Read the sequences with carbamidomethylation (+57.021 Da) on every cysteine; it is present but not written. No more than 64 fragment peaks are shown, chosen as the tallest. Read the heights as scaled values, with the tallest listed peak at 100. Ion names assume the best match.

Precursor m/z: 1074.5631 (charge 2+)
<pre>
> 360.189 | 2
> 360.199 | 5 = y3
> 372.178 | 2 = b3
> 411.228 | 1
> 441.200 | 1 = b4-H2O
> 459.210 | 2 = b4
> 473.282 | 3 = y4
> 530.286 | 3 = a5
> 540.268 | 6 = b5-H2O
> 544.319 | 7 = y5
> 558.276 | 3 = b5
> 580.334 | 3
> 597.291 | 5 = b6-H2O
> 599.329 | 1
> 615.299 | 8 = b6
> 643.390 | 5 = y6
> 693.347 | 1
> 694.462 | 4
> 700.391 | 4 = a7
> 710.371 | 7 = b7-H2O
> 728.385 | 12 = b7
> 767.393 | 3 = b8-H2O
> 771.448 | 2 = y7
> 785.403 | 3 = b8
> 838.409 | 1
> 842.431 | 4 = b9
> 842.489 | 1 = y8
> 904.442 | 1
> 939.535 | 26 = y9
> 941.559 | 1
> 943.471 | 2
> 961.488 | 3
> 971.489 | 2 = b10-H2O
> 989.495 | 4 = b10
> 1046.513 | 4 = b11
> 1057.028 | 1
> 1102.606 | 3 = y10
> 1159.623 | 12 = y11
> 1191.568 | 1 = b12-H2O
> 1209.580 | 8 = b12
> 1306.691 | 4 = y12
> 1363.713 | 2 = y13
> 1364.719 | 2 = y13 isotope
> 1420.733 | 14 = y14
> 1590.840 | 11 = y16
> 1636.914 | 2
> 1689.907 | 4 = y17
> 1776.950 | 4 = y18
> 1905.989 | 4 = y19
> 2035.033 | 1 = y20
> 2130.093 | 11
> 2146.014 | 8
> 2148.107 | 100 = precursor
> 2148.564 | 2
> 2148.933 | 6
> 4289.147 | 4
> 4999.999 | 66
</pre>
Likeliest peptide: LEESVGIGGFGYPAQVAINAR
Posterior probability: 0.99
Close rivals: none close
Formula: C96H150N26O30 | Bonds covered: 18 of 20 | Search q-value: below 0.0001 | Measured neutral mass: 2147.112 Da | Order taken from the database: N19-R21

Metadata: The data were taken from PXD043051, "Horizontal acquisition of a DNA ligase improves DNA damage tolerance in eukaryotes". The sample derives from Adineta vaga. Sample conditions: material: whole animal soluble protein extract. Protein digestion was performed with trypsin. Note that the instrument was timsTOF Pro.